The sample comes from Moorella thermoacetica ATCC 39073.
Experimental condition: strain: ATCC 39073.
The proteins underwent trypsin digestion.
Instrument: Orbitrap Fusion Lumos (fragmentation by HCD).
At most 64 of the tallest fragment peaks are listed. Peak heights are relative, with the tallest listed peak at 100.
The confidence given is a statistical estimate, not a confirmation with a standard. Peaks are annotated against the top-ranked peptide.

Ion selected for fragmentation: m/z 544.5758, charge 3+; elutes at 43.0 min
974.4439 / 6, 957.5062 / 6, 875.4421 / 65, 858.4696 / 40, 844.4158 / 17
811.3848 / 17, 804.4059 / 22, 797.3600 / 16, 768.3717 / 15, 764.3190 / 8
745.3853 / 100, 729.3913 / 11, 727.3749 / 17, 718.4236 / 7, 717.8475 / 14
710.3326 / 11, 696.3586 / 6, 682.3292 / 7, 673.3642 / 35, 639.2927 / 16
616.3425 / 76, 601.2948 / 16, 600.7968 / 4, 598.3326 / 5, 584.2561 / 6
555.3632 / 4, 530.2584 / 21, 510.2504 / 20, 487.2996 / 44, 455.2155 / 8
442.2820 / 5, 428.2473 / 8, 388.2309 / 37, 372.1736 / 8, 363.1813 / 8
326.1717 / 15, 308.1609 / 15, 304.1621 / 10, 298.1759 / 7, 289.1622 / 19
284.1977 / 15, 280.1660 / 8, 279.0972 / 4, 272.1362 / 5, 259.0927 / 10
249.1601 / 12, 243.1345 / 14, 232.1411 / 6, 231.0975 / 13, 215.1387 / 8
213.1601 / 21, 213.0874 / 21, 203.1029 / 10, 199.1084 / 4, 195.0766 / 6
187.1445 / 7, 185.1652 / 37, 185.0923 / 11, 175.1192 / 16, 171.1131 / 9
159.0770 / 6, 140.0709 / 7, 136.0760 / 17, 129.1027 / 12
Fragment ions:
175.1192 → y1
232.1411 → y2
363.1813 → y3
510.2504 → y4
639.2927 → y5
710.3326 → y6
797.3600 → y7
764.3190 → b7
136.0760 → immonium Y
Best match: GKYDANDASAEFMGR, fairly confident, 90%
PTMs: none
Precursor error: +0.6 ppm
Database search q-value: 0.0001
Further peaks fit a co-eluting peptide: ETIEEVVNR/2 at m/z 544.78, with b2 231.0975, y2 289.1622, y3 388.2309, y4 487.2996, y5 616.3425, y6 745.3853, y7 858.4696